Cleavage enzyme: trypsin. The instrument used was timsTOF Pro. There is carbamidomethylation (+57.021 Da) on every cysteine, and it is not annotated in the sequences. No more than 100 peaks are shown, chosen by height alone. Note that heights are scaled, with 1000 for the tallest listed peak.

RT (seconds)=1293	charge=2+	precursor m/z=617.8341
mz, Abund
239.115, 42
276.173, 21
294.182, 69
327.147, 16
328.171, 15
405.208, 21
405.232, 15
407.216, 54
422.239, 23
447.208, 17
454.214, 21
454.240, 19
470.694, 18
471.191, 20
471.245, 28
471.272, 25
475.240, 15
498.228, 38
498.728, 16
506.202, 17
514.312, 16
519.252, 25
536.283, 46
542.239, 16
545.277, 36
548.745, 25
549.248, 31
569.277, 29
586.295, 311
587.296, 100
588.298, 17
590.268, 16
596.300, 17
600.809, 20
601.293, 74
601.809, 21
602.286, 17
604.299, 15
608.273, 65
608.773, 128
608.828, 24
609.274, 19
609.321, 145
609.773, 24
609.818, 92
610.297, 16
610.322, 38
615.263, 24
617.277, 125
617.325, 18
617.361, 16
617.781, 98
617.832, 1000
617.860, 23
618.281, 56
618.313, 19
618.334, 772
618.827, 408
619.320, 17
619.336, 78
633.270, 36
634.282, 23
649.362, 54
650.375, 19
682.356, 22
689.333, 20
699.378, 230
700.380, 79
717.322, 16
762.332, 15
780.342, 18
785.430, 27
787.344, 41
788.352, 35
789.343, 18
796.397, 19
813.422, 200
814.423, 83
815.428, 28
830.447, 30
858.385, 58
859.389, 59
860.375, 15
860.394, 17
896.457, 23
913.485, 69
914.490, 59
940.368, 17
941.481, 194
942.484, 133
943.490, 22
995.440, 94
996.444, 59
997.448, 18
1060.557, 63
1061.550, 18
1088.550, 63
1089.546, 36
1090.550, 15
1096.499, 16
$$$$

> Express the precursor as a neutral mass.
1233.654 Da [(m/z − 1.00728) × 2].

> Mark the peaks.
ion	m/z
y2 +FK	294.18
y3 +Q	422.24
y4 +N	536.28
y5 +I	649.36
b4	471.27
b5 +D	586.30
b6 +I	699.38
b7 +N	813.42
b7(2+)	407.22
b8 +Q	941.48
b8(2+)	471.25
b9 +F	1088.55
y2-H2O	276.17
y3-NH3	405.21
y4-NH3	519.25
y9-H2O	1060.56
b4-NH3	454.24
b6-NH3	682.36
b7-NH3	796.40
a7	785.43
a8	913.49
prec-H2O(2+)	608.83
prec-NH3(2+)	609.32
prec(2+)	617.83
b5 13C	587.30
b5 13C2	588.30
prec-NH3(2+) 13C	609.82
prec-NH3(2+) 13C2	610.32
b6 13C	700.38
b7 13C	814.42
b7 13C2	815.43
a8 13C	914.49
b8 13C	942.48
b8 13C2	943.49
b9 13C	1089.55
b9 13C2	1090.55

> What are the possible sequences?
RLSNDINQFK - 99%

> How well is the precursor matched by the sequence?
m/z calculated: 617.8306. Resulting error: +5.7 ppm.

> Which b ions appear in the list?
b4, b5, b6, b7, b8 and b9.